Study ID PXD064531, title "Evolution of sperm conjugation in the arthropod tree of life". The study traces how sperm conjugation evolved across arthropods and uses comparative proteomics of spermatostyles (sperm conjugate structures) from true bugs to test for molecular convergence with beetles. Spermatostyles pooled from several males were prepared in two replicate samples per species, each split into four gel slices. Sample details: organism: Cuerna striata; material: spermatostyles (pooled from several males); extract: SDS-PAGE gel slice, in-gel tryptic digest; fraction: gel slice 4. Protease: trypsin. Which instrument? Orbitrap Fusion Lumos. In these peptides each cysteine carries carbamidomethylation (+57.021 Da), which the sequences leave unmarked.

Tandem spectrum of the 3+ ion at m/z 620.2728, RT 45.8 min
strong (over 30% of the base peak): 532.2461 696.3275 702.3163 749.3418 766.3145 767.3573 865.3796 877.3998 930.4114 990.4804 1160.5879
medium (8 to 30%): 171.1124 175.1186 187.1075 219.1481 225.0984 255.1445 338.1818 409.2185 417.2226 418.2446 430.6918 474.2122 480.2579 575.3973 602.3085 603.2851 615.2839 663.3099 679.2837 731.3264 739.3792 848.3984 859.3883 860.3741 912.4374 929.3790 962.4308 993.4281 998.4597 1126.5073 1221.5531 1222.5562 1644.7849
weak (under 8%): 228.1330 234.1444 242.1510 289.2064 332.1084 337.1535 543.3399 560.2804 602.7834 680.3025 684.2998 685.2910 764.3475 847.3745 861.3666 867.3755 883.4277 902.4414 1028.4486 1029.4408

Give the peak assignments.
y1 = 175.1186, b2 = 225.0984, b3 = 338.1818, b4 = 409.2185, y3 = 417.2226, b5 = 480.2579, y4 = 532.2461, y5-CH4SO = 615.2839, y5 = 679.2837, b7 = 696.3275, y6-CH4SO = 702.3163, y6 = 766.3145, y7-CH4SO = 865.3796, y7 = 929.3790, y8-CH4SO = 1028.4486

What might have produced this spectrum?
1. SHLAATDAYYSM(ox)DNQR	near certain